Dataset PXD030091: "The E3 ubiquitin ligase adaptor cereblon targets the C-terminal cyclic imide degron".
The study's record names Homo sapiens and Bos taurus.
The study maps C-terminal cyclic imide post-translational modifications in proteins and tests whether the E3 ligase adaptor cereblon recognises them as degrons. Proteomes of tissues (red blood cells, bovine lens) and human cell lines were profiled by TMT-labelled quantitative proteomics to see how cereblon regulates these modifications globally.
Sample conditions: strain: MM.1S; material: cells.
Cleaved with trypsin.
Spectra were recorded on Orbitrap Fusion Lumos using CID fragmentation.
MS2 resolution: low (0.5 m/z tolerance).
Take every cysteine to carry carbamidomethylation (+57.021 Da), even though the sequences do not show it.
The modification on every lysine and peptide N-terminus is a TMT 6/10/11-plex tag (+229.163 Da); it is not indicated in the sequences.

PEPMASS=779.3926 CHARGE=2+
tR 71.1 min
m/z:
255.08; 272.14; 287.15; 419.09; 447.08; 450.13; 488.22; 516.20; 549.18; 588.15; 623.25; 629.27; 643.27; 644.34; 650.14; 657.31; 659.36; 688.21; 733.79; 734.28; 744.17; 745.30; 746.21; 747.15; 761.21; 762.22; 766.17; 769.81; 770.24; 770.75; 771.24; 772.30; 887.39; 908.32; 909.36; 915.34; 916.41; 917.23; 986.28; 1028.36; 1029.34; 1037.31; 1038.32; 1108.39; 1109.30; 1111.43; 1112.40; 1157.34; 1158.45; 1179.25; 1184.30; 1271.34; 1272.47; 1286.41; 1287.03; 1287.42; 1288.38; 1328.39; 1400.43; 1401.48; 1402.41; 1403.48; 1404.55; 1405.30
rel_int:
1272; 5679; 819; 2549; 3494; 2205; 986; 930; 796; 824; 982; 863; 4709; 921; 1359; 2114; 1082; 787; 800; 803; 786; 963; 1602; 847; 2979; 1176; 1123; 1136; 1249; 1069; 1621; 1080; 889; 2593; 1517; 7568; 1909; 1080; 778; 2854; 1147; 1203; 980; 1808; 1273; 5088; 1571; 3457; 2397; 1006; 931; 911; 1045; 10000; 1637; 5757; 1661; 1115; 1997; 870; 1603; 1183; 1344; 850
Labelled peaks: y2 +PR 272.14 | y5 +LEE 643.27 | y9 1111.43 | y10 +C 1271.34 | b1 +G 287.15 | b2 +C 447.08 | b4 +PL 657.31 | b6 +EE 915.34 | b7 +L 1028.36 | b8 +E 1157.34 | b9 +E 1286.41 | y2-17 255.08 | a2 419.09 | a3 516.20 | a4 629.27 | precursor-18(2+) 770.24 | y5 isotope 644.34 | b6 isotope 916.41 | b7 isotope 1029.34 | y9 isotope 1112.40 | b8 isotope 1158.45
Matches:
1. GCPLEELEEPR: 99%
Modifications: only the fixed ones
Molecular formula: C63[13C]4H109N16[15N]O23S
Explained intensity: 51%
Order taken from the database: P3-L4, P10-R11